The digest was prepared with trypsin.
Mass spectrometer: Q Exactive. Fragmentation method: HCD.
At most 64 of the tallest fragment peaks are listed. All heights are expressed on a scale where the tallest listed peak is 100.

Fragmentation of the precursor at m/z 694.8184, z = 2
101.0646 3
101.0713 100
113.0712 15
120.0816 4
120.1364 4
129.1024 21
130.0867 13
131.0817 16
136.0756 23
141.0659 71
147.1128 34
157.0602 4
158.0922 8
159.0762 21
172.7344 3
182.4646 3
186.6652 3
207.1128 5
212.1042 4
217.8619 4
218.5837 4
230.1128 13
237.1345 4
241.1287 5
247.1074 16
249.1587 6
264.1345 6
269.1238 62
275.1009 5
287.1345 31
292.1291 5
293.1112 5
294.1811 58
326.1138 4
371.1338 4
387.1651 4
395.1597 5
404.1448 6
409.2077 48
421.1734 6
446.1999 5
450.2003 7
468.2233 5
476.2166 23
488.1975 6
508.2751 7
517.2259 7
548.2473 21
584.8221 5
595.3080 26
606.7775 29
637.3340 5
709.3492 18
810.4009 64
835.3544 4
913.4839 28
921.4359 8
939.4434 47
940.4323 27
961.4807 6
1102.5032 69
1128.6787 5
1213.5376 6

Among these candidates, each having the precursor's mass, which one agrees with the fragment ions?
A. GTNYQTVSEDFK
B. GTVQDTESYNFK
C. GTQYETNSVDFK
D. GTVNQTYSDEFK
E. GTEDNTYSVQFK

GTQYETNSVDFK (C). Matched b and y ion counts: 4 for A, 3 for B, 12 for C, 3 for D and 3 for E.

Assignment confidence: 0.99
Interpreted peaks: {"101.0713": "imm(Q)", "141.0659": "b2-H2O", "1102.5032": "y9", "810.4009": "y7", "269.1238": "b3-H2O", "294.1811": "y2", "409.2077": "y3", "939.4434": "y8", "147.1128": "y1", "287.1345": "b3", "606.7775": "y10-H2O²⁺", "595.3080": "y5", "136.0756": "imm(Y)", "159.0762": "b2", "129.1024": "y1-H2O", "709.3492": "y6", "131.0817": "a2", "230.1128": "internal TQ", "130.0867": "y1-NH3", "921.4359": "y8-H2O", "508.2751": "y4", "450.2003": "b4", "1213.5376": "y10-NH3", "421.1734": "internal QYE", "264.1345": "internal QY-CO", "292.1291": "internal QY", "293.1112": "internal YE", "275.1009": "internal YE-H2O", "212.1042": "internal TQ-H2O", "120.0816": "imm(F)"}